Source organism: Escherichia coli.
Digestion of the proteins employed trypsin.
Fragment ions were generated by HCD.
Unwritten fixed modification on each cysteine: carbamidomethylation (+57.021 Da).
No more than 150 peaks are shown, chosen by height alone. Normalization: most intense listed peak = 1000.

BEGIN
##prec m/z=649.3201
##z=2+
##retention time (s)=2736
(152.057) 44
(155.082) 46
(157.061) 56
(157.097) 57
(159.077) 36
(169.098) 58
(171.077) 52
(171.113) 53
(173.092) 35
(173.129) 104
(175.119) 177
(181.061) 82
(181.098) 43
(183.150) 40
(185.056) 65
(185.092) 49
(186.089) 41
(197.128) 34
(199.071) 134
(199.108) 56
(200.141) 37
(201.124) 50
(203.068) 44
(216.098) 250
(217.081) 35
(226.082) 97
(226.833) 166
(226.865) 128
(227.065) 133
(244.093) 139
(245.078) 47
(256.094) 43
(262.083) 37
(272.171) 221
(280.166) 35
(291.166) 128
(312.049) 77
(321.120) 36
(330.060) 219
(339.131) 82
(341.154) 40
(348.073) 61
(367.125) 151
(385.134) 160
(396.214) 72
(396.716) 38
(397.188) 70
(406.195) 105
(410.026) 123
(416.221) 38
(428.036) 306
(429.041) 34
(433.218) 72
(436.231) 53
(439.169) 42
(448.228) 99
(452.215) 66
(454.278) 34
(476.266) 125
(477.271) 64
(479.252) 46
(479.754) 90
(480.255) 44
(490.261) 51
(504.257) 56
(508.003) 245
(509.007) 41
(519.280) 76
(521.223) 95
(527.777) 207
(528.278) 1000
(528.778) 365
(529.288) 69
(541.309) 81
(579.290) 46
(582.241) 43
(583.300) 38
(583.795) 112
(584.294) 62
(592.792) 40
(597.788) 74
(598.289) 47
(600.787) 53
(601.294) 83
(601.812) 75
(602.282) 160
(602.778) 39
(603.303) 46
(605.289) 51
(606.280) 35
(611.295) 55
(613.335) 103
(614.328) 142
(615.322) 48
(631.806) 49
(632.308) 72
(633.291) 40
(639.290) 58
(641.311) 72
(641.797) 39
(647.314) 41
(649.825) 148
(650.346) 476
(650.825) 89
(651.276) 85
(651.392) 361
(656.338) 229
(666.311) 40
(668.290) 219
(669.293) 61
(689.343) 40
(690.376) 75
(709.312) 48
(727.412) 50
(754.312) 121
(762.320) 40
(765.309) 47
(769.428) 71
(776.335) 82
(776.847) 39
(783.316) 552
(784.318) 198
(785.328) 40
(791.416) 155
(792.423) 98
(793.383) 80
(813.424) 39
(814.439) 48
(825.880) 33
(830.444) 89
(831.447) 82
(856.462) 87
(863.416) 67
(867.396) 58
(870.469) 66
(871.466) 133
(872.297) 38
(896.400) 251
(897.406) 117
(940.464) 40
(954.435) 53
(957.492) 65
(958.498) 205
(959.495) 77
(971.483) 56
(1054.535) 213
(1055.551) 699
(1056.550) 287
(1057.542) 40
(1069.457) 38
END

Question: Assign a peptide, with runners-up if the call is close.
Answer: NEPSGSLHGLMR
ID confidence: 99%
Alternative assignments: none in contention

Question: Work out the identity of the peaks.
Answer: 175.119 y1, 476.266 y4, 613.335 y5, 870.469 y8, 957.492 y9, 479.252 y9++, 1054.535 y10, 527.777 y10++, 244.093 b2, 940.464 y9-NH3, 583.300 y11-H2O++, 583.795 y11-NH3++, 226.082 b2-H2O, 227.065 b2-NH3, 668.290 b7-NH3, 216.098 a2, 477.271 y4 iso1, 584.294 y11-NH3++ iso1, 669.293 b7-NH3 iso1
Further peaks fit a co-eluting peptide: EDGTIDFDDGSK (2+, m/z 649.77): 245.078 b2, 291.166 y3, 406.195 y4, 521.223 y5, 783.316 y7, 896.400 y8